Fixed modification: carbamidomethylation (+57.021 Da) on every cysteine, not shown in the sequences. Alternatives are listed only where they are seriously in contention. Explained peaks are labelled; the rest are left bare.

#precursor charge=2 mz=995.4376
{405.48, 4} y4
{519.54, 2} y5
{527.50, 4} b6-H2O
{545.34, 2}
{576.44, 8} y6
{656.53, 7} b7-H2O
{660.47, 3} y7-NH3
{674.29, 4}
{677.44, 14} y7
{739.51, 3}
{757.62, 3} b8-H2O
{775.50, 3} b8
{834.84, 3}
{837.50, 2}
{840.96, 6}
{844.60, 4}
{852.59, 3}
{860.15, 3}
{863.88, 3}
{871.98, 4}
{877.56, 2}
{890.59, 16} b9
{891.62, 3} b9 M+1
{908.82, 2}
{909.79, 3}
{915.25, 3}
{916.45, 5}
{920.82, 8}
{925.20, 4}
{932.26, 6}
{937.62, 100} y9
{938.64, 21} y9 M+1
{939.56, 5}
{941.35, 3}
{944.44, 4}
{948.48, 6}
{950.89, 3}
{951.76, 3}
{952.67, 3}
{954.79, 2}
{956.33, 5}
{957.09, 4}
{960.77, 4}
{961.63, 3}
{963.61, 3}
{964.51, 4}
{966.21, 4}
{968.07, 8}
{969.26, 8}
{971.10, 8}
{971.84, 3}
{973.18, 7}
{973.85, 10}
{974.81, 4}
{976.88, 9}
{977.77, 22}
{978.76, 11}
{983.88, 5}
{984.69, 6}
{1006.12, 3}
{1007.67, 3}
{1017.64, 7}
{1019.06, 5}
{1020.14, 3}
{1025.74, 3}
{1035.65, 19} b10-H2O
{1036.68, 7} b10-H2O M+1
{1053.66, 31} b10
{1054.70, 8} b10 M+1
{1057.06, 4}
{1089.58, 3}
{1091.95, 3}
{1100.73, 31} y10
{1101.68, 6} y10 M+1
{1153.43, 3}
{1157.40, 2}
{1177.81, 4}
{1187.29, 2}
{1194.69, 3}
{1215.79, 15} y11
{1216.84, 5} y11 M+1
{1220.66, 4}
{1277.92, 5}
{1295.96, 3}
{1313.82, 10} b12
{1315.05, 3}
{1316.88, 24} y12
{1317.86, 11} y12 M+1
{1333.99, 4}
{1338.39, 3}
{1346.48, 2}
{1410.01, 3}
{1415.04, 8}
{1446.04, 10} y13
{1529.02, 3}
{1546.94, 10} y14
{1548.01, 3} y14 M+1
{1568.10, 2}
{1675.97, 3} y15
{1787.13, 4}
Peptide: SGGLETETDYPYTGNSNGK
Certainty: 0.99
PTMs: none; Formula: C83H124N22O35; Monoisotopic mass: 1988.8599 Da; Error: +0.4 ppm; Intensity explained: 54%; Backbone bonds with an ion: 11 of 18

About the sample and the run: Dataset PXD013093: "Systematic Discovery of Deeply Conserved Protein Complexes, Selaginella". The analysed material came from Selaginella moellendorffii. Sample details: run type: fraction series; material: green tissue; extract: native protein extract, size exclusion chromatography; fraction: SEC fraction 30. Protease for the digest: trypsin. MS instrument: Orbitrap Fusion Lumos. Fragment tolerance: 0.5 m/z.